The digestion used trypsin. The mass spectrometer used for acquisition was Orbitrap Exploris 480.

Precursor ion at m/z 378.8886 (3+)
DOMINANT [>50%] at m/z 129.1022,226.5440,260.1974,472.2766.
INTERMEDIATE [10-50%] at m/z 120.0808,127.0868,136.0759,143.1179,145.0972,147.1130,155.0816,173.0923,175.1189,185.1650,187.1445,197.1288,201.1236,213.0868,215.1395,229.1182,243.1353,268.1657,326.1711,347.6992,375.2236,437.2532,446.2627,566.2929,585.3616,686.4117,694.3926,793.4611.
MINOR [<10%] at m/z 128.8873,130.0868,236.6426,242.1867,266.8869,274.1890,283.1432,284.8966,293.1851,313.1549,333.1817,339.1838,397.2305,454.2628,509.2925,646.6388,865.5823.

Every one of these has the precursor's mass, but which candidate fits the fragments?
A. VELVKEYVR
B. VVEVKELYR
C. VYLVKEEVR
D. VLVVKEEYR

Best fit: A
How many b and y ions does each candidate match? 9 for A, 1 for B, 2 for C and 1 for D.

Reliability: confident, 99%
Peak labels:
694.3926  y5+
566.2929  y4+
175.1189  y1+
136.0759  immonium Y
793.4611  y6+
201.1236  a2+
347.6992  y5++
229.1182  b2+
437.2532  y3+
509.2925  y8-H2O++
274.1890  y2+
339.1838  y5-NH3++
397.2305  y6++